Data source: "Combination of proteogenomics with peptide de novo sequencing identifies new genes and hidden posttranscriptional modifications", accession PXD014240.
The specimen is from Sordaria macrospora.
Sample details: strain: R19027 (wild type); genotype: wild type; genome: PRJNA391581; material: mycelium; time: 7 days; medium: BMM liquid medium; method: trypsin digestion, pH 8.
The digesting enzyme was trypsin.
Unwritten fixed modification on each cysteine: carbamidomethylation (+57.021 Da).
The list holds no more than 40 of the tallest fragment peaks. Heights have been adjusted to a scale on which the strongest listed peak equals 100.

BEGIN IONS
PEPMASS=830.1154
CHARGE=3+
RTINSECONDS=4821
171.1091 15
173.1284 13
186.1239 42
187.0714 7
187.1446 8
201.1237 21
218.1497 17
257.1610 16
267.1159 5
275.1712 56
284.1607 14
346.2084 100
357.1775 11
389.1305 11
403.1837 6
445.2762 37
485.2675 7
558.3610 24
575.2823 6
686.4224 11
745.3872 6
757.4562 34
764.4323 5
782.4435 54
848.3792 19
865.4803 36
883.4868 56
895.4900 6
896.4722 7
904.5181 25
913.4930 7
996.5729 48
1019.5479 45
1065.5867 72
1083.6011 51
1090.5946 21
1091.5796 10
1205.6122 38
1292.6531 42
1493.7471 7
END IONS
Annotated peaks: internal-GK at 186.1239, internal-GE at 187.0714, y2-17 at 201.1237, y2 at 218.1497, y3-18 at 257.1610, y3 at 275.1712, y4 at 346.2084, b4 at 357.1775, internal-SDAD at 389.1305, internal-SLSD at 403.1837, y5 at 445.2762, b5 at 485.2675, y6 at 558.3610, y7 at 686.4224, y8 at 757.4562, b8-18 at 764.4323, b8 at 782.4435, b9-18 at 865.4803, b9 at 883.4868, y9 at 904.5181, b10 at 996.5729, y10 at 1019.5479, b11-18 at 1065.5867, b11 at 1083.6011, y11 at 1090.5946, y12 at 1205.6122, y13 at 1292.6531
Possible sequences:
* GLGEKPTVTLSLSDADFAQLVAGKA (confidence 99%)
Modifications: none
Molecular formula: C110H182N28O37
Precursor error: +0.9 ppm
Explained intensity: 88%
Bond coverage: 18 of 24
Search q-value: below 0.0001
Organism: Sordaria macrospora
Observed mass: 2487.324 Da
Cleavage: one end was not made by the enzyme
Order taken from the database: G1-E4, P6-V8, K24-A25